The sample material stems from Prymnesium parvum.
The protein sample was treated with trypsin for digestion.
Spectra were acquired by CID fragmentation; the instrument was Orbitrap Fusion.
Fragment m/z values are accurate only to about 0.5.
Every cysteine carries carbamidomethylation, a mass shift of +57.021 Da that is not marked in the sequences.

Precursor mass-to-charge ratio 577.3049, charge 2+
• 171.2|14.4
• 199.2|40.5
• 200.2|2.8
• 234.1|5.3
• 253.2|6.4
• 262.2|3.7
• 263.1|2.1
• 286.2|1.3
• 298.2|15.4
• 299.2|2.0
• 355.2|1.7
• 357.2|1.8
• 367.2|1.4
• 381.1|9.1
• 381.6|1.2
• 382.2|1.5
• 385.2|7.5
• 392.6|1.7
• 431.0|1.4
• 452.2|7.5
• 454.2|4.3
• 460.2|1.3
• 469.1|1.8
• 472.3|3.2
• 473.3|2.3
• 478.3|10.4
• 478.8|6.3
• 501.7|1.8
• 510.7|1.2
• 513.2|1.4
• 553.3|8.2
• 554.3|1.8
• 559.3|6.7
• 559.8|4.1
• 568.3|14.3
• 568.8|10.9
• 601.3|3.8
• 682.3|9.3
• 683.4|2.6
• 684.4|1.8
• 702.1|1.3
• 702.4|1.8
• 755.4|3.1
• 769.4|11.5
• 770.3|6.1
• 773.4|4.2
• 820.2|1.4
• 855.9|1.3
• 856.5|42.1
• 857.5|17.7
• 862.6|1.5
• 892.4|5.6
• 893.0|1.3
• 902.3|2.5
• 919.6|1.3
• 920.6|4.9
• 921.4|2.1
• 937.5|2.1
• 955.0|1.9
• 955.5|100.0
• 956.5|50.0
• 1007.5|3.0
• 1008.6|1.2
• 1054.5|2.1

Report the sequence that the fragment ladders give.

From precursor m/z 577.3049 and charge 2+, the neutral mass comes to 1152.595 Da.

y series, read from the C-terminus, starting from water plus a proton (19.018):
y2 234.1: +215.1 = a gap that fits K/Q + S, or N + T (order open)
y3 381.1: +147.0 = F
y4 452.2: +71.1 = A
y5 553.3: +101.1 = T
y6 682.3: +129.0 = E
y7 769.4: +87.1 = S
y8 856.5: +87.1 = S
y9 955.5: +99.0 = V
y10 1054.5: +99.0 = V
MH+ exceeds the last y ion by 99.1, corresponding to V

Starting from a proton (1.007), the b series reads from the N-terminus:
b2 199.2: +198.2 = a gap that fits P + T, or V + V (order open)
b3 298.2: +99.0 = V
b4 385.2: +87.0 = S
b5 472.3: +87.1 = S
b6 601.3: +129.0 = E
b8 773.4: +172.1 = a gap that fits A + T, or D + G (order open)
b9 920.6: +147.2 = F
b10 1007.5: +86.9 = S
Step from the last b ion to MH+ less water: 128.1 = K/Q

Result: VVVSSETAFSK, 1152.603 Da (calculated). Telling K from Q takes more than these masses.

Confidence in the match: 0.99
Fragment assignments: a2 at 171.2, b2 at 199.2, y2 at 234.1, b3 at 298.2, y3 at 381.1, b4 at 385.2, y4 at 452.2, b5-H2O at 454.2, b5 at 472.3, y9++ at 478.3, y5 at 553.3, y5 isotope at 554.3, prec-H2O++ at 568.3, b6 at 601.3, y6 at 682.3, y6 isotope at 683.4, b8-H2O at 755.4, y7 at 769.4, y7 isotope at 770.3, b8 at 773.4, y8 at 856.5, y8 isotope at 857.5, a9 at 892.4, b9 at 920.6, b9 isotope at 921.4, y9-H2O at 937.5, y9 at 955.5, y9 isotope at 956.5, b10 at 1007.5, b10 isotope at 1008.6, y10 at 1054.5